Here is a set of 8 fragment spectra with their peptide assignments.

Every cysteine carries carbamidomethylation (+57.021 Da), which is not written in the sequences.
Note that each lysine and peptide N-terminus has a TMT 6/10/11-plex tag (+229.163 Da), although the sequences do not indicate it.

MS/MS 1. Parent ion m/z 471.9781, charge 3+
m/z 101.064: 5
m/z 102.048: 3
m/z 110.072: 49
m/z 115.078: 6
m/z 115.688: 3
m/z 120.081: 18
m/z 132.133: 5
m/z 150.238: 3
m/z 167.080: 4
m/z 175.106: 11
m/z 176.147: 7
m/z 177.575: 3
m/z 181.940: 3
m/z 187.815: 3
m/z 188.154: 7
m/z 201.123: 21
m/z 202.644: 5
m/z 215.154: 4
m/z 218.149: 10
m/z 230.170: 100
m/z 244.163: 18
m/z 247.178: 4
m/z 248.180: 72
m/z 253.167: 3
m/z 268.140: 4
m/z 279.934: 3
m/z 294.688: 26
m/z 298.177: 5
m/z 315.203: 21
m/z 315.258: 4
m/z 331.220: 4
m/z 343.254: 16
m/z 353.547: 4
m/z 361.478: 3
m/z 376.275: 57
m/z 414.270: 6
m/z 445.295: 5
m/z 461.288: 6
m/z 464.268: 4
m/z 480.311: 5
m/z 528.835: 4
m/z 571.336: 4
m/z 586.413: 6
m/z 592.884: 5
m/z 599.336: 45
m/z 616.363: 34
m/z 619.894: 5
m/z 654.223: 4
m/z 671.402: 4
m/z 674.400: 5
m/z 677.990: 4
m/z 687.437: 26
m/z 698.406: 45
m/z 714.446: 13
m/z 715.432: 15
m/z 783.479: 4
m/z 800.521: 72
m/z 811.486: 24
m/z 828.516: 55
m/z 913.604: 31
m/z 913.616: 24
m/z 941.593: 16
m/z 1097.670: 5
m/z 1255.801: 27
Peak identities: y1 +K at 376.275 | y3 +LP at 586.413 | b1 +T at 331.220 | b2++ +R at 244.163 | b3 +E at 616.363 | b4 +V at 715.432 | b5 +L at 828.516 | b6 +L at 941.593 | b3-NH3 at 599.336 | b4-NH3 at 698.406 | b5-NH3 at 811.486 | a4 at 687.437 | a5 at 800.521 | a6 at 913.604 | cleaved tag at 230.170
First choice: TREVLLPK
ID confidence: 99%

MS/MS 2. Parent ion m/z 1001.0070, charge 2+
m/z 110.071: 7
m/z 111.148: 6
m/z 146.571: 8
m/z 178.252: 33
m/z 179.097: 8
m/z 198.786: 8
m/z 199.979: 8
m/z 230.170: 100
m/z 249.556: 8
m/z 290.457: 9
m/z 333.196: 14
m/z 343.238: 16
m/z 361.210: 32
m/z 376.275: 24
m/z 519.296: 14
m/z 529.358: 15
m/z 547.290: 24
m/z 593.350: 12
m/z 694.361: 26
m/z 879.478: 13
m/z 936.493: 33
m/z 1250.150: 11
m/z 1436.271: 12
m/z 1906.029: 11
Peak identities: y1 +K at 376.275 | b1 +M at 361.210 | b2 +W at 547.290 | b3 +F at 694.361 | b5 +LE at 936.493 | a2 at 519.296 | cleaved tag at 230.170
First choice: MWFLEESNETEK
ID confidence: 90%

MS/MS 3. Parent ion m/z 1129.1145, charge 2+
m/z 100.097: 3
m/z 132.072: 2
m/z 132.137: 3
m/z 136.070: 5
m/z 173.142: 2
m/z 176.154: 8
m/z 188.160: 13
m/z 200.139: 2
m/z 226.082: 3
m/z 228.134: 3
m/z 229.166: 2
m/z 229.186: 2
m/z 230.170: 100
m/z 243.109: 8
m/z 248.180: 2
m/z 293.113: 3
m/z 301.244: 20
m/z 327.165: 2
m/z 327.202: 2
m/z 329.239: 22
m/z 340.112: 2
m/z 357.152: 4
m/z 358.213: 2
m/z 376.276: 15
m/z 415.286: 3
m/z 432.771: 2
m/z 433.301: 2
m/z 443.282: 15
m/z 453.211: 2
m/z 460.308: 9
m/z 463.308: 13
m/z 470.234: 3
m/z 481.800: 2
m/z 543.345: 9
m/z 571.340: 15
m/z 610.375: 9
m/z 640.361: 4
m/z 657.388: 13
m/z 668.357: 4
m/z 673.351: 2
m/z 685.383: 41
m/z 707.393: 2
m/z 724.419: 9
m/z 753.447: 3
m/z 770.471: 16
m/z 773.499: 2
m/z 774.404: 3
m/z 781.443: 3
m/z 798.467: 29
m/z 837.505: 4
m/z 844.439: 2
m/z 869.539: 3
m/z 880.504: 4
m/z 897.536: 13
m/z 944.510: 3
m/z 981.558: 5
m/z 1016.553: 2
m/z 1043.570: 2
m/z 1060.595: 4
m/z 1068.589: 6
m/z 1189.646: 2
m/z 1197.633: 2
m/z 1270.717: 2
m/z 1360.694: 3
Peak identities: y1 +K at 376.276 | y2 +S at 463.308 | y3 +F at 610.375 | y4 +N at 724.419 | y5 +L at 837.505 | y7 +GS at 981.558 | y8 +S at 1068.589 | y9 +E at 1197.633 | y10 +Y at 1360.694 | b1 +V at 329.239 | b2 +N at 443.282 | b3 +Q at 571.340 | b4 +N at 685.383 | b5 +L at 798.467 | b6 +V at 897.536 | b7 +Y at 1060.595 | b8 +E at 1189.646 | y4-NH3 at 707.393 | b4-NH3 at 668.357 | b5-NH3 at 781.443 | b6-NH3 at 880.504 | b7-NH3 at 1043.570 | a1 at 301.244 | a2 at 415.286 | a3 at 543.345 | a4 at 657.388 | a5 at 770.471 | a6 at 869.539 | int NL-CO at 200.139 | int NL at 228.134 | int NQ at 243.109 | int YE at 293.113 | int NLV at 327.202 | int NQN at 357.152 | int NQNL at 470.234 | cleaved tag at 230.170
First choice: VNQNLVYESGSLNFSK
ID confidence: 99%

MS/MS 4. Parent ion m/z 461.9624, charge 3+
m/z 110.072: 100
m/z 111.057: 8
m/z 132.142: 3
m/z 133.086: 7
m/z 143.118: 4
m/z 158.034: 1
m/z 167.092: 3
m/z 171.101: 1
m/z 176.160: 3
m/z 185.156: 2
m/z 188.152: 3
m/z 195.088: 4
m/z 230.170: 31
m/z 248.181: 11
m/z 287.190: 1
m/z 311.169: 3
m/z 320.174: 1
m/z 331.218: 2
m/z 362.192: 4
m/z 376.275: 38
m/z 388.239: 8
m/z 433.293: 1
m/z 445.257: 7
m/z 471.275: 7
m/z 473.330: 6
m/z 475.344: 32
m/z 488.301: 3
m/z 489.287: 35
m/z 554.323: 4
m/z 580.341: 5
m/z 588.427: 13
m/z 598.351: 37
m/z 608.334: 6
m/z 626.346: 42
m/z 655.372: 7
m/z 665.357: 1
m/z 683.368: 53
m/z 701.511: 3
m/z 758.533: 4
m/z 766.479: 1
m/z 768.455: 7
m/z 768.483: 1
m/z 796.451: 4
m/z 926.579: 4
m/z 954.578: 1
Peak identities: y1 +K at 376.275 | y2 +V at 475.344 | y3 +L at 588.427 | y4 +L at 701.511 | y5 +G at 758.533 | b1 +T at 331.218 | b2 +G at 388.239 | b3 +T at 489.287 | b4 +H at 626.346 | b5 +G at 683.368 | b6 +L at 796.451 | b3-H2O at 471.275 | b4-H2O at 608.334 | b5-H2O at 665.357 | a4 at 598.351 | a5 at 655.372 | a6 at 768.455 | int HG-CO at 167.092 | int HG at 195.088 | immonium H at 110.072 | cleaved tag at 230.170
First choice: TGTHGLLVK
ID confidence: 99%

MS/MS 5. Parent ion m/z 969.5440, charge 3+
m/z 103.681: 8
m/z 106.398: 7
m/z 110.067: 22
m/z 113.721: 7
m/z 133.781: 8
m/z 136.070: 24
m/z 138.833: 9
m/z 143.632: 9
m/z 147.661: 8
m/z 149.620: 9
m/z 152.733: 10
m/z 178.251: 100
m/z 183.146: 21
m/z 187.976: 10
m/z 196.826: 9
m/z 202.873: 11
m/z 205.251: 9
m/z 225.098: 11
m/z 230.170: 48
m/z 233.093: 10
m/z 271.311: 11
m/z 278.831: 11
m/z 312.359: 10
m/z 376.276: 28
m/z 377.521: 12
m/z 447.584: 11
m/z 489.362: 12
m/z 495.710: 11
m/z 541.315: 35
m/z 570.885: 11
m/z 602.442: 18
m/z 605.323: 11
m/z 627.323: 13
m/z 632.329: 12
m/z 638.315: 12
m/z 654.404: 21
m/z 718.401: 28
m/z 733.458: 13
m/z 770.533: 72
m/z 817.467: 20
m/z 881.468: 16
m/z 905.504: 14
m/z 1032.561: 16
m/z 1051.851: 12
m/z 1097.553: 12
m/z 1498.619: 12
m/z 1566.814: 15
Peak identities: y1 +K at 376.276 | y2 +L at 489.362 | y3 +L at 602.442 | y5 +PA at 770.533 | b3 +M[Oxidation]LD at 605.323 | b4 +L at 718.401 | b5 +Y at 881.468 | b3-CH4SO at 541.315 | b4-CH4SO at 654.404 | b5-CH4SO at 817.467 | b7-CH4SO at 1032.561 | cleaved tag at 230.170
First choice: M[Oxidation]LDLYSQISSVPIGYSHPALLK
ID confidence: 90%

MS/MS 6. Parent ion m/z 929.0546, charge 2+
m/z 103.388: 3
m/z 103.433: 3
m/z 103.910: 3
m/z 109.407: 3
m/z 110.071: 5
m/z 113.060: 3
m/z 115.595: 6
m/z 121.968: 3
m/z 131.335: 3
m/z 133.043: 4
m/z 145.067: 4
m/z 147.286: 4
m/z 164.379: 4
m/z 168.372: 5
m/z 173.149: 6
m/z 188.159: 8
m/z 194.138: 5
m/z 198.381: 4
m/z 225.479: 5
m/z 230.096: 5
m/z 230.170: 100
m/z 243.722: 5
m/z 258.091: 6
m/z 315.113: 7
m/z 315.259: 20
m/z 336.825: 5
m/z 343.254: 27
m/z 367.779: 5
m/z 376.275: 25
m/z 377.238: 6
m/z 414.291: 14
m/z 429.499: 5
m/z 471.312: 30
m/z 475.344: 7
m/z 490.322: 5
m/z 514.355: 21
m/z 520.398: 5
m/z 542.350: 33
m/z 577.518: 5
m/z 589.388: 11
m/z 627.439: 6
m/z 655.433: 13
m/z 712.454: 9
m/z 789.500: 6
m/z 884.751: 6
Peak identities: y1 +K at 376.275 | y2 +V at 475.344 | y3 +N at 589.388 | y5 +SL at 789.500 | b1 +I at 343.254 | b2 +A at 414.291 | b3 +G at 471.312 | b4 +A at 542.350 | b5 +I at 655.433 | b6 +G at 712.454 | a1 at 315.259 | a4 at 514.355 | a5 at 627.439 | int PC-CO at 230.096 | int PC at 258.091 | int GPC at 315.113 | immonium C(cam) at 133.043 | cleaved tag at 230.170
First choice: IAGAIGPCVSLNVK
ID confidence: 99%

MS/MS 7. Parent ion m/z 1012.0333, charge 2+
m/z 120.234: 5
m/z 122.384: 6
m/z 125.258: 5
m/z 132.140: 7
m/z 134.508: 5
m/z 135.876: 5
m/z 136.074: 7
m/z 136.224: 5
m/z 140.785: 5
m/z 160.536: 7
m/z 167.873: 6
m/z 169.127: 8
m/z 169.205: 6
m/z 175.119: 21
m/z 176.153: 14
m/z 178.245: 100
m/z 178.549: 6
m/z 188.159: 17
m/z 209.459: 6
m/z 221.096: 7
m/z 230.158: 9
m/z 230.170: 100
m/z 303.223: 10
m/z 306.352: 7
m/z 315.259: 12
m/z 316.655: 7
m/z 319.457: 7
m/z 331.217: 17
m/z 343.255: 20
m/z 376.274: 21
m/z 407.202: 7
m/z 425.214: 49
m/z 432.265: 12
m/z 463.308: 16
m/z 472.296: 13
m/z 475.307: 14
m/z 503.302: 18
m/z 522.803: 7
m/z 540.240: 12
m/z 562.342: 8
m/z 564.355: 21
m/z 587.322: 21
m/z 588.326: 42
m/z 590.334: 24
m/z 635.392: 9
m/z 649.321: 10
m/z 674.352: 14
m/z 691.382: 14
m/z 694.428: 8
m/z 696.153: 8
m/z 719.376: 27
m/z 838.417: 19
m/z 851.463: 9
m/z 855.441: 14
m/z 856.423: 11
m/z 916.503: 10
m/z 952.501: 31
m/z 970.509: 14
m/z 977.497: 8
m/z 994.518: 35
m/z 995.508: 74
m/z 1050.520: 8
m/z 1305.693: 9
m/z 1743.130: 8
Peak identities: y1 +K at 376.274 | y2 +S at 463.308 | y3 +T at 564.355 | y4 +A at 635.392 | y6 +SE at 851.463 | b1 +T at 331.217 | b2 +T at 432.265 | b3 +A at 503.302 | b4 +S at 590.334 | b5 +E at 719.376 | y14-NH3++ at 838.417 | a1 at 303.223 | a3 at 475.307 | a4 at 562.342 | a5 at 691.382 | cleaved tag at 230.170
First choice: TTASEPVEQSEATSK
ID confidence: 99%

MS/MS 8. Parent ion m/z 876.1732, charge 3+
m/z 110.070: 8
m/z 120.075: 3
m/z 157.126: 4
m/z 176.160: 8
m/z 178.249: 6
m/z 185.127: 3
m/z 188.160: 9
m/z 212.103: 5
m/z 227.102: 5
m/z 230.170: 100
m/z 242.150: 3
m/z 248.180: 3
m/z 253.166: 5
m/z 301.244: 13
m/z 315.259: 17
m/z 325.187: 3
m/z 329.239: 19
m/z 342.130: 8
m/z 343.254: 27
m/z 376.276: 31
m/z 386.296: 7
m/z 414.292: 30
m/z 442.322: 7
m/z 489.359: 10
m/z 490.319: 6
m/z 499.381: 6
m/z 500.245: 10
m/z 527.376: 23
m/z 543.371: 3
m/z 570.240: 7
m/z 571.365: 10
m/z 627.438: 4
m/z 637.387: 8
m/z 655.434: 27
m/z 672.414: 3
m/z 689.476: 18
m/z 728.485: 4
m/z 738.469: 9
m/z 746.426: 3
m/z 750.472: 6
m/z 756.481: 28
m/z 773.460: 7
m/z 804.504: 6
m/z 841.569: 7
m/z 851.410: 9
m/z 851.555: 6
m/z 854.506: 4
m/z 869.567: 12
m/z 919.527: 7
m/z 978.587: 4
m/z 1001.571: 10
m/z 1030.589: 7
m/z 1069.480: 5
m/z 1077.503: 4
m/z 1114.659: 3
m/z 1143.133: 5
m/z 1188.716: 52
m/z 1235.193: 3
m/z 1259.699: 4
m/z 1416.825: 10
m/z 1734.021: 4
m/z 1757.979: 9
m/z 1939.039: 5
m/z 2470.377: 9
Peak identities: y1 +K at 376.276 | y2 +L at 489.359 | y4 +SL at 689.476 | y5 +D at 804.504 | y6 +D at 919.527 | y8 +LR at 1188.716 | y10 +LD at 1416.825 | b1 +L at 343.254 | b2 +A at 414.292 | b3 +L at 527.376 | b4 +Q at 655.434 | b5 +T at 756.481 | b6 +I at 869.567 | b5-H2O at 738.469 | b6-H2O at 851.555 | a1 at 315.259 | a2 at 386.296 | a3 at 499.381 | a4 at 627.438 | a5 at 728.485 | a6 at 841.569 | int AL at 185.127 | int PE at 227.102 | int LQ at 242.150 | int PED at 342.130 | int DLRD at 500.245 | int PEDLD at 570.240 | cleaved tag at 230.170
First choice: LALQTIPEDLDLRDDSLLK
ID confidence: 99%

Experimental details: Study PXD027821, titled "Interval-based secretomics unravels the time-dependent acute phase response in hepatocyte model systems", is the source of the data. Sample organism: Homo sapiens. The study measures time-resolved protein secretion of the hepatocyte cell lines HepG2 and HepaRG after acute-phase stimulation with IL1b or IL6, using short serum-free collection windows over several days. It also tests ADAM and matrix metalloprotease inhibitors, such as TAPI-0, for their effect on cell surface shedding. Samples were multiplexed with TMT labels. The proteins underwent trypsin digestion. Analysis was carried out on Q Exactive.